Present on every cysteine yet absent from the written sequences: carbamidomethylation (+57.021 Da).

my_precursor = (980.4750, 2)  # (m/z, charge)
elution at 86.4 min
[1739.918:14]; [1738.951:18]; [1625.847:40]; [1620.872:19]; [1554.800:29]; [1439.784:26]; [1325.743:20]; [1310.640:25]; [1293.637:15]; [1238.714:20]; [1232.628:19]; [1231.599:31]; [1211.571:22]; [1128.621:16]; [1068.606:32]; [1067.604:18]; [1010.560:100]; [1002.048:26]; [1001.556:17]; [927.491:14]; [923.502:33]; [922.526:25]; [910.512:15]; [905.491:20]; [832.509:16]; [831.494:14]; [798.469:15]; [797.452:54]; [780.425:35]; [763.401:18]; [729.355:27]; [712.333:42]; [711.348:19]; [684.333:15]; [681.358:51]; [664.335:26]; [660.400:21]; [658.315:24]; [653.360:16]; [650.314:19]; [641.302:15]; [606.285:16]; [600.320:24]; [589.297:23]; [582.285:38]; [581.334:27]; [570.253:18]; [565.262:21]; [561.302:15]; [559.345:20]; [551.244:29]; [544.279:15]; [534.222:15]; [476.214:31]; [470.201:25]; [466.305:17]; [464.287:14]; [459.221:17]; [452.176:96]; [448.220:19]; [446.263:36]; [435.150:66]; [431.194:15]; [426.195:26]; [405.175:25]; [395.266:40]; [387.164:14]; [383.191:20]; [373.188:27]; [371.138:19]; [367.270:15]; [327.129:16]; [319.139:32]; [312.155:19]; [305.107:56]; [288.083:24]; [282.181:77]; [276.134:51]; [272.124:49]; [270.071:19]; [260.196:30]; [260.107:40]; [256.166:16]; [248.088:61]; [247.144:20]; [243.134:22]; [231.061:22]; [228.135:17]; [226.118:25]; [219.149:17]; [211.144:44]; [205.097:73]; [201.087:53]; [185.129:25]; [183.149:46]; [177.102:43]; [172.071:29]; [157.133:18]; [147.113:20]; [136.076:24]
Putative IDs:
1. GMALNLEPDNVGVVVFGND | confident
Modified residues: none
Calculated monoisotopic mass: 1958.9408 Da
Precursor error: -2.7 ppm
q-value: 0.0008
Observed mass: 1958.935 Da
Peptide ends: one end was not made by the enzyme
Identified fragments: [(248.088, "y2"), (305.107, "y3"), (452.176, "y4"), (551.244, "y5"), (650.314, "y6"), (1231.599, "y12"), (260.107, "b3"), (373.188, "b4"), (600.320, "b6"), (729.355, "b7"), (1211.571, "b12"), (1310.640, "b13"), (231.061, "y2-NH3"), (288.083, "y3-NH3"), (435.150, "y4-NH3"), (534.222, "y5-NH3"), (470.201, "b5-NH3"), (711.348, "b7-H2O"), (712.333, "b7-NH3"), (256.166, "int VGV"), (319.139, "int FGN"), (327.129, "int PDN"), (426.195, "int PDNV"), (582.285, "int PDNVGV")]

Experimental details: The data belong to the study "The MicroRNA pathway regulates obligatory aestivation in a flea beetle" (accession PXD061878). Taxon: Psylliodes chrysocephalus. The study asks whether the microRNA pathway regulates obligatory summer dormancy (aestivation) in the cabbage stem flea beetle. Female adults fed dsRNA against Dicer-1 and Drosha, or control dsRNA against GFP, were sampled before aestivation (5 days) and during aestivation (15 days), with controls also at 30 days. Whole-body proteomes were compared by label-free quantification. Sample conditions: material: whole body, adult females (pool of 4). The proteins underwent trypsin digestion. The measurements used Q Exactive as the mass spectrometer and HCD for fragmentation.